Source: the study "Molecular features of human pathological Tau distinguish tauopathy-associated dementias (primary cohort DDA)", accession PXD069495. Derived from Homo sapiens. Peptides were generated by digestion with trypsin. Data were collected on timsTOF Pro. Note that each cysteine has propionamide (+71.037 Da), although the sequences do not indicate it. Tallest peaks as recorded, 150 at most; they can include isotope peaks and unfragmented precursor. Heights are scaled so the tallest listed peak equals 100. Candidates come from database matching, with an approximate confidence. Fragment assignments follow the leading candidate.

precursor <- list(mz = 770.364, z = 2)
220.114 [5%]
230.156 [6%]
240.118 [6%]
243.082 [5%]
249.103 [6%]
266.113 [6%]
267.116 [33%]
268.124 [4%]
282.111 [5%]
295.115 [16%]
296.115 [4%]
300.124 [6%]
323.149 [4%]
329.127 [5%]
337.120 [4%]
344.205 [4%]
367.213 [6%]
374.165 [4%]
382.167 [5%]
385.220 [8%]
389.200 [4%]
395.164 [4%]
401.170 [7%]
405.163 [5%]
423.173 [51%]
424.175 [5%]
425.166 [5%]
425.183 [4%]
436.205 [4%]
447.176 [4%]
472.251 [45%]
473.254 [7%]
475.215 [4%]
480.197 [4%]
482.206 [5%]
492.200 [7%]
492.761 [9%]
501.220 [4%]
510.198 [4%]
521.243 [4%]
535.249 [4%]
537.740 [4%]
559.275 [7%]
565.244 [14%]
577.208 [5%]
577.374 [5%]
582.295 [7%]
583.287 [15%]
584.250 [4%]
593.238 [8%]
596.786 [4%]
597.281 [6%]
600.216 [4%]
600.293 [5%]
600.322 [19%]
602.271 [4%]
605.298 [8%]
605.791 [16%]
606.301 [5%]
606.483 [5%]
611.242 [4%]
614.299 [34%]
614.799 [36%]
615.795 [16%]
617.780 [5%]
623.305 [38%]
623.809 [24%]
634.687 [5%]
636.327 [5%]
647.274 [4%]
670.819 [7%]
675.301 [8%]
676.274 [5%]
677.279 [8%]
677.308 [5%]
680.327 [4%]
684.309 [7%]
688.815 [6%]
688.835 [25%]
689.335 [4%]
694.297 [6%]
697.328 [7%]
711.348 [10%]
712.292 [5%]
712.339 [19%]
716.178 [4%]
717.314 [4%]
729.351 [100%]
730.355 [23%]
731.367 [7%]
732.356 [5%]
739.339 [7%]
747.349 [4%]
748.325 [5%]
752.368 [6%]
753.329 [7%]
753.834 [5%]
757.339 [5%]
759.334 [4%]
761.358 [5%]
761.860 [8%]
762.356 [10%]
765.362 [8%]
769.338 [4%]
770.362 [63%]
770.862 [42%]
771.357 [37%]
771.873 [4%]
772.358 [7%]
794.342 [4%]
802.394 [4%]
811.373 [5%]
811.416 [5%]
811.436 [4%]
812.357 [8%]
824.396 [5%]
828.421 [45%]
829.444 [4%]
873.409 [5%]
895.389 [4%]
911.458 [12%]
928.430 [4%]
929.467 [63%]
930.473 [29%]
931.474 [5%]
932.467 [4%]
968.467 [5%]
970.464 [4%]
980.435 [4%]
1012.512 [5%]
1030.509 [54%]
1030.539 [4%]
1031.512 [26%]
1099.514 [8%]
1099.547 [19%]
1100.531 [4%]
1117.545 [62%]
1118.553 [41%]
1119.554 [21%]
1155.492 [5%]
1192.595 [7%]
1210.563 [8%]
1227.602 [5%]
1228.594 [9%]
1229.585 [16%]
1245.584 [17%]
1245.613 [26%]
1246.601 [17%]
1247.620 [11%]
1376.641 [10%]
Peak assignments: 385.22: y3; 472.25: y4; 600.32: y5; 729.35: y6; 828.42: y7; 929.47: y8; 1030.51: y9; 1117.55: y10; 559.28: y10^2; 1245.61: y11; 623.31: y11^2; 1376.64: y12; 688.84: y12^2; 295.12: b2; 423.17: b3; 510.20: b4; 611.24: b5; 712.29: b6; 811.37: b7; 1155.49: b10; 367.21: y3-H2O; 582.30: y5-H2O; 583.29: y5-NH3; 711.35: y6-H2O; 712.34: y6-NH3; 911.46: y8-H2O; 1012.51: y9-H2O; 1099.55: y10-H2O; 1100.53: y10-NH3; 1227.60: y11-H2O; 1228.59: y11-NH3; 614.30: y11-H2O^2; 614.80: y11-NH3^2; 405.16: b3-H2O; 492.20: b4-H2O; 593.24: b5-H2O; 694.30: b6-H2O; 794.34: b7-NH3; 267.12: a2; 482.21: a4; 761.36: p-H2O^2; 761.86: p-NH3^2; 770.36: p^2; 389.20: int. STTV; 296.12: b2 isotope; 424.18: b3 isotope; 473.25: y4 isotope; 623.81: y11^2 isotope; 689.34: y12^2 isotope; 730.36: y6 isotope; 762.36: p-NH3^2 isotope; 770.86: p^2 isotope; 930.47: y8 isotope; 931.47: y8 2nd isotope; 1031.51: y9 isotope; 1118.55: y10 isotope; 1119.55: y10 2nd isotope
Assignment: YMQSTTVEQSHTK
How sure: very strong, 99%
Chemical formula: C64H102N18O24S; Theoretical neutral mass: 1538.7035 Da; Intensity explained: 66%; Cleavages seen: 10 of 12; Protein match: Semaphorin-4D (SEMA4D, Q92854); Residues the ladder does not order: H11-K13